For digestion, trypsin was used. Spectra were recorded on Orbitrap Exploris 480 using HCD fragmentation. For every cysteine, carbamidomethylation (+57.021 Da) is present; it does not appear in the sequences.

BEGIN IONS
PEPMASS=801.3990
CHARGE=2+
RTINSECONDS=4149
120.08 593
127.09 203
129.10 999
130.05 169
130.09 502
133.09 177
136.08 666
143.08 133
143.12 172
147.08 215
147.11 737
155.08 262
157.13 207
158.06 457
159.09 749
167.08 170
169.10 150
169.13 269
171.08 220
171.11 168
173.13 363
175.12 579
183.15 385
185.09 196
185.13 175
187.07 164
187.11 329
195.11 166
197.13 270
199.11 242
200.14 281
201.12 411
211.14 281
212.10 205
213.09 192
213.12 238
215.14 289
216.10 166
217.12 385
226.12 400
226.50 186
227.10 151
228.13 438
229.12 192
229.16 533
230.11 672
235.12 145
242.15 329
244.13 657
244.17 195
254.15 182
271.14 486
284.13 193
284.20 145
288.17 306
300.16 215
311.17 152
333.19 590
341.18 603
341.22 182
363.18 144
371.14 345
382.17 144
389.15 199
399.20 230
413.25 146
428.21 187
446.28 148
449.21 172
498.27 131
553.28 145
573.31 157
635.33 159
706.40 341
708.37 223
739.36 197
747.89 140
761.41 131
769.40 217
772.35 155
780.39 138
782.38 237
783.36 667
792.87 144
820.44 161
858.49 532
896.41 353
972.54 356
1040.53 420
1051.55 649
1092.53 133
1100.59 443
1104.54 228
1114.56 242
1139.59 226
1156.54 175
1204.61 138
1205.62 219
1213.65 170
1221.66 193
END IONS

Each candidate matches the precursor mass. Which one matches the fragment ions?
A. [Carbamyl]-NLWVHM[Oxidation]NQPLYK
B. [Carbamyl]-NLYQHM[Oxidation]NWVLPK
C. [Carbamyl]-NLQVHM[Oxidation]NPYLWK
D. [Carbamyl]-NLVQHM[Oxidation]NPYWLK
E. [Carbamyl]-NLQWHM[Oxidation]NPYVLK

C
Ion types: b and y; matched: 3 for A, 5 for B, 12 for C, 10 for D and 4 for E.

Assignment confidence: fairly high
Ions assigned: 129.10 (y1-H2O); 130.09 (y1-NH3); 136.08 (Imm-Y); 147.11 (y1); 158.06 (b1); 159.09 (Imm-W); 271.14 (b2); 333.19 (y2); 382.17 (b3-NH3); 399.20 (b3); 446.28 (y3); 498.27 (b4); 635.33 (b5); 706.40 (y5); 820.44 (y6); 896.41 (b7); 1040.53 (y8-CH4SO); 1092.53 (b9-CH4SO); 1104.54 (y8); 1205.62 (b10-CH4SO)